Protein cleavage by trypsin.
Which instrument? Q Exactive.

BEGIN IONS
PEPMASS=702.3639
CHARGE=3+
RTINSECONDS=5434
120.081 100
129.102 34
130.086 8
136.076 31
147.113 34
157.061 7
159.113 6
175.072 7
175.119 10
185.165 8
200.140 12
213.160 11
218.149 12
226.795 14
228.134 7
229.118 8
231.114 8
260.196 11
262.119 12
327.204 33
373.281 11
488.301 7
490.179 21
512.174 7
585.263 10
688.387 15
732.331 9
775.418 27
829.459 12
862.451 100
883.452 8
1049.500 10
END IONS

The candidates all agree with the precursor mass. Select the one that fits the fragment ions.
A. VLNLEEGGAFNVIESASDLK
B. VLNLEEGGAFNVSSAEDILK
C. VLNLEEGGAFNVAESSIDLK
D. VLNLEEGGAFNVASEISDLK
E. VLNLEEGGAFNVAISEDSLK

Option: B; peptide: VLNLEEGGAFNVSSAEDILK. b and y ions matched in the spectrum: 6 for A, 9 for B, 7 for C, 6 for D and 6 for E.

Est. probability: 99%
Interpreted peaks: 147.11 y1; 260.20 y2; 373.28 y3; 688.39 y6; 775.42 y7; 862.45 y8; 213.16 b2; 327.20 b3; 883.45 b9; 129.10 y1-H2O; 130.09 y1-NH3; 185.17 a2; 157.06 SS-H2O internal; 175.07 SS internal; 200.14 LN-CO internal; 228.13 LN internal; 229.12 DI internal; 262.12 FN internal; 120.08 Imm-F